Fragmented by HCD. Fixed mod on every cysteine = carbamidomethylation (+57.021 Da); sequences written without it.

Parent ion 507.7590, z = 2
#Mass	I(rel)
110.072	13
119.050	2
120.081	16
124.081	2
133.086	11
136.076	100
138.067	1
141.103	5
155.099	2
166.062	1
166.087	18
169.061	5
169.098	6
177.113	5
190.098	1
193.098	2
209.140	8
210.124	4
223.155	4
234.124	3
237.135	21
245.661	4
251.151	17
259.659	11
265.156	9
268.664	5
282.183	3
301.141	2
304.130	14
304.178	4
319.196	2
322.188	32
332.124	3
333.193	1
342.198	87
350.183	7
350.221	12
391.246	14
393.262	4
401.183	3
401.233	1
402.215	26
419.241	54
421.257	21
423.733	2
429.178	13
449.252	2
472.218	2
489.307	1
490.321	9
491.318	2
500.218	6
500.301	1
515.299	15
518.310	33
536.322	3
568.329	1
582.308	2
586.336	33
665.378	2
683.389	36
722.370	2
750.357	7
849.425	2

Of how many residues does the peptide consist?
The peptide is 9 residues long.

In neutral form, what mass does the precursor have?
A neutral mass of 1013.503 Da follows from (m/z − 1.00728) × 2.

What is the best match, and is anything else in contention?
(-17.03)-QGYPALHVF
Assignment confidence: 0.99
Runners-up: none close

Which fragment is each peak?
136.076 [imm Y], 342.198 [y6 2+], 419.241 [PALH internal], 683.389 [y6], 518.310 [PALHV internal], 586.336 [y5], 322.188 [ALH internal], 402.215 [y3], 421.257 [ALHV internal], 237.135 [HV internal], 166.087 [y1], 251.151 [LH internal], 120.081 [imm F], 515.299 [y4], 304.130 [a3], 429.178 [b4], 110.072 [imm H], 350.221 [LHV internal], 265.156 [y2], 209.140 [HV-CO internal], 750.357 [b7], 169.098 [PA internal], 500.218 [b5], 169.061 [b2], 141.103 [PA-CO internal], 223.155 [LH-CO internal], 401.183 [a4], 282.183 [PAL internal], 332.124 [b3], 423.733 [y7 2+], 849.425 [b8], 472.218 [a5]

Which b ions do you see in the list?
b2, b3, b4, b5, b7 and b8.